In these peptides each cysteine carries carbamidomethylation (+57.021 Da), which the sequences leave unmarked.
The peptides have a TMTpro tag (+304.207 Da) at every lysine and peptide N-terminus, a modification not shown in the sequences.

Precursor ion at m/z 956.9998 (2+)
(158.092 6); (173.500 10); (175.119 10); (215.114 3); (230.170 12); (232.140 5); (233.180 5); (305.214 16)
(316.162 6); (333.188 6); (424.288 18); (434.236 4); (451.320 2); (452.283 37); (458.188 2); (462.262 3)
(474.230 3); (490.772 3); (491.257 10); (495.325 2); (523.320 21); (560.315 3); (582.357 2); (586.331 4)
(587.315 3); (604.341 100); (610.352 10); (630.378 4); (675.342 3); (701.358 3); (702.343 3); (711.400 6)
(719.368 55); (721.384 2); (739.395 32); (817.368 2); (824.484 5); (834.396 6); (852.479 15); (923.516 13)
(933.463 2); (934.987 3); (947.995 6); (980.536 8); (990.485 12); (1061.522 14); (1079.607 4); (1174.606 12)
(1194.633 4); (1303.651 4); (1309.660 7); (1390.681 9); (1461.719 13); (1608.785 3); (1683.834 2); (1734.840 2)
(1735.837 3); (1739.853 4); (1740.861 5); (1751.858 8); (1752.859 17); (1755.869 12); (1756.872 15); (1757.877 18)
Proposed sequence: FASEIAGVDDLGTTGR, probability 0.99
Chemical formula: C76[13C]7H134N20[15N]2O29
Monoisotopic mass: 1911.9863 Da
Precursor mass error: -0.6 ppm
Share of listed intensity explained: 79%
Bond coverage: 15 of 15
Fragment assignments:
158.092 y1-NH3
175.119 y1
215.114 y2-NH3
232.140 y2
305.214 intact tag
316.162 y3-NH3
333.188 y3
424.288 a1
434.236 y4
452.283 b1
474.230 y5-NH3
491.257 y5
495.325 a2
523.320 b2
582.357 a3
586.331 y6-H2O
587.315 y6-NH3
604.341 y6
610.352 b3
701.358 y7-H2O
702.343 y7-NH3
711.400 a4
719.368 y7
721.384 b4-H2O
739.395 b4
817.368 y8-NH3
824.484 a5
834.396 y8
852.479 b5
923.516 b6
933.463 y9
947.995 precursor-H2O^2
980.536 b7
990.485 y10
1061.522 y11
1079.607 b8
1174.606 y12
1194.633 b9
1303.651 y13
1309.660 b10
1390.681 y14
1461.719 y15

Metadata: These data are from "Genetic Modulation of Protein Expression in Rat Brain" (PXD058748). The sample material stems from Rattus norvegicus. Sample details: material: whole brain. The protease used was trypsin. The instrument in this experiment was Orbitrap Fusion; ions were fragmented by HCD.